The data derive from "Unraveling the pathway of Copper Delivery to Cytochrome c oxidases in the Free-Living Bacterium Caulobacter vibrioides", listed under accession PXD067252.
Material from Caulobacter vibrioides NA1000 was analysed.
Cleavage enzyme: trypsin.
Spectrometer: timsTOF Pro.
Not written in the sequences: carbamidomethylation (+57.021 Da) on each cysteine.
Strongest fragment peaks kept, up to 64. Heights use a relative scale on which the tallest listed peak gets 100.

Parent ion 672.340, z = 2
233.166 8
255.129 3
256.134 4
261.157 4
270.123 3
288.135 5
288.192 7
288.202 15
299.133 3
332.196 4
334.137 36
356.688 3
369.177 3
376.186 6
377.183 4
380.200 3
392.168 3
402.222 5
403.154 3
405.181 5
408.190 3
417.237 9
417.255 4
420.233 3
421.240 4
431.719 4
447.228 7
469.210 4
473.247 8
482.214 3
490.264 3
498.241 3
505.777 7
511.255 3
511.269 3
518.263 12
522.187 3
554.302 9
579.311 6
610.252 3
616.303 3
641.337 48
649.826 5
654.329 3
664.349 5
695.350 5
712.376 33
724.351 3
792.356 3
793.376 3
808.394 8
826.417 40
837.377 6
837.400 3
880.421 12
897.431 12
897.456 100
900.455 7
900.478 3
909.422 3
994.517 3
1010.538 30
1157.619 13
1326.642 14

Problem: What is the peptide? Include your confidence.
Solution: ADFLANASHELR 99%

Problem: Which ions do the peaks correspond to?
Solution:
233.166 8 none
255.129 3 none
256.134 4 none
261.157 4 none
270.123 3 none
288.135 5 none
288.192 7 none
288.202 15 y2
299.133 3 none
332.196 4 FLA internal
334.137 36 b3
356.688 3 y6(2+)
369.177 3 none
376.186 6 DFL internal
377.183 4 none
380.200 3 none
392.168 3 none
402.222 5 none
403.154 3 none
405.181 5 none
408.190 3 none
417.237 9 none
417.255 4 none
420.233 3 none
421.240 4 none
431.719 4 none
447.228 7 b4
469.210 4 none
473.247 8 none
482.214 3 none
490.264 3 a5
498.241 3 none
505.777 7 y9(2+)
511.255 3 none
511.269 3 none
518.263 12 b5
522.187 3 none
554.302 9 y4
579.311 6 y10(2+)
610.252 3 none
616.303 3 none
641.337 48 y5
649.826 5 none
654.329 3 none
664.349 5 none
695.350 5 y6-NH3
712.376 33 y6
724.351 3 none
792.356 3 none
793.376 3 none
808.394 8 y7-H2O
826.417 40 y7
837.377 6 none
837.400 3 none
880.421 12 y8-NH3
897.431 12 none
897.456 100 y8
900.455 7 none
900.478 3 none
909.422 3 b9-H2O
994.517 3 none
1010.538 30 y9
1157.619 13 y10
1326.642 14 none

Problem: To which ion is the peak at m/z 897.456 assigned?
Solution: m/z 897.456 is assigned as y8, that is, the last 8 residues (ANASHELR), charge 1+.

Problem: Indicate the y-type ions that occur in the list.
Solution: y2, y4, y5, y6, y7, y8, y9 and y10.